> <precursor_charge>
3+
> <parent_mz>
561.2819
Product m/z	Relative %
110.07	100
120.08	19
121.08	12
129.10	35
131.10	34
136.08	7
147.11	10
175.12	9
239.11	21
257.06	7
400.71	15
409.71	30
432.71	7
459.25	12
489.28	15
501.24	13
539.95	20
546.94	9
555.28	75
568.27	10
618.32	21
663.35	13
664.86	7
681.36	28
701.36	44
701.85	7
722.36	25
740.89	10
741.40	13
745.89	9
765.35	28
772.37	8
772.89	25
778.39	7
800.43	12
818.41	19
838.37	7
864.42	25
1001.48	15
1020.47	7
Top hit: HTDTLLHVM[+15.9949]EGVSAR
Probability: 0.99
Also possible: -
Mods: oxidation on M9
Elemental formula: C70H116N22O24S
Theoretical neutral mass: 1680.8254 Da
Share of listed intensity explained: 77%
Bonds covered: 10 of 14
Order not shown by the fragments: T4-L5, G11-A14
Interpreted peaks: immonium H at 110.07, y1 at 175.12, b2 at 239.11, b7-H2O++ at 400.71, b7++ at 409.71, y8++ at 432.71, b8++ at 459.25, y5 at 489.28, y9++ at 501.24, p-CH4SO+++ at 539.95, p-H2O+++ at 555.28, b5 at 568.27, y6 at 618.32, b6-H2O at 663.35, y12++ at 664.86, b6 at 681.36, y7-CH4SO at 701.36, y13++ at 722.36, y14-CH4SO++ at 740.89, y14-CH4SO++ isotope at 741.40, y7 at 765.35, y14++ at 772.89, y8-CH4SO at 800.43, b7 at 818.41, y8 at 864.42, y9 at 1001.48

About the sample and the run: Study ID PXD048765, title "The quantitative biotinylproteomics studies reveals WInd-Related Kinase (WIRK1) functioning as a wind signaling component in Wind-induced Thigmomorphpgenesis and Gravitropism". Sample species: Arabidopsis thaliana. Sample details: material: aerial parts; treatment: wind 4 m/s for 5 min; genotype: MKK2-TurboID transgenic. Spectra were acquired on Orbitrap Fusion Lumos.